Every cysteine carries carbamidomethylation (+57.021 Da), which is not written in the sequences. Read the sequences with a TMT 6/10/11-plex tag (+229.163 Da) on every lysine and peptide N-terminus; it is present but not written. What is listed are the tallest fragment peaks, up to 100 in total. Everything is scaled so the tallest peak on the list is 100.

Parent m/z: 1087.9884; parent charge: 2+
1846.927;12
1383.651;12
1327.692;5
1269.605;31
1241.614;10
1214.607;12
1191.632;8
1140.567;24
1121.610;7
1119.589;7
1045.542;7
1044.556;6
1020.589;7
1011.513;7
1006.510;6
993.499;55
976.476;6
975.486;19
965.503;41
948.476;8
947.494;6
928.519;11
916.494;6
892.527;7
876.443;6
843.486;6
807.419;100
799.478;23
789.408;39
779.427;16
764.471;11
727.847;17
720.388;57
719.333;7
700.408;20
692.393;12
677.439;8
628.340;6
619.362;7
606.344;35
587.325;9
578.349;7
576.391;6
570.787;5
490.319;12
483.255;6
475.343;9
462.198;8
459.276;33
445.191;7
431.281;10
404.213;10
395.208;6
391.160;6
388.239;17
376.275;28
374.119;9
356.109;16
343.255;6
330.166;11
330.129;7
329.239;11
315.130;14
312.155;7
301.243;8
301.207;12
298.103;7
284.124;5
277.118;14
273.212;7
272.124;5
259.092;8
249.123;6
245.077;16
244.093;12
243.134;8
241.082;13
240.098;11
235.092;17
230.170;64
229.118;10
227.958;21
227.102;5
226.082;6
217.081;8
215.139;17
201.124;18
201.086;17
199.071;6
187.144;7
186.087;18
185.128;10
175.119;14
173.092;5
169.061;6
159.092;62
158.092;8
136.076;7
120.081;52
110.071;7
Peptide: ASAFNSWFENAEEDLTD [very strong, 99%]
Modifications: only the fixed ones | Elemental formula: C93[13C]4H136N21[15N]O35 | Calculated monoisotopic mass: 2173.9643 Da | From protein: Spectrin alpha chain (alpha-Spec, P13395) | Residues: 2048-2064 | Precursor neutral mass: 2173.962 Da
Marked peaks: 120.081 immonium F, 158.092 int NA-CO, 159.092 immonium W, 173.092 int AE-CO, 186.087 int NA, 187.144 int LT-CO, 201.086 int AE, 201.124 int DL-CO, 215.139 int LT, 217.081 y2-H2O, 226.082 int EN-H2O, 229.118 int DL, 230.170 whole tag, 235.092 y2, 241.082 int EE-H2O, 244.093 int EN, 245.077 int ED, 249.123 int FE-CO, 259.092 int EE, 273.212 a1, 277.118 int FE, 301.207 b1, 315.130 int ENA, 330.129 int AEE, 330.166 y3-H2O, 356.109 int EED-H2O, 374.119 int EED, 388.239 b2, 391.160 int FEN, 431.281 a3, 445.191 y4-H2O, 459.276 b3, 462.198 int FENA, 578.349 a4, 606.344 b4, 692.393 a5, 720.388 b5, 779.427 a6, 789.408 b6-H2O, 807.419 b6, 965.503 a7, 975.486 b7-H2O, 976.476 b7-NH3, 993.499 b7, 1140.567 b8, 1241.614 a9, 1269.605 b9, 1383.651 b10

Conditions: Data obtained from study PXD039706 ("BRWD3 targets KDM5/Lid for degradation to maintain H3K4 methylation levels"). The sample was sourced from Drosophila melanogaster. The protease used was trypsin. The mass spectrometer used was Orbitrap Fusion, with HCD as the fragmentation method.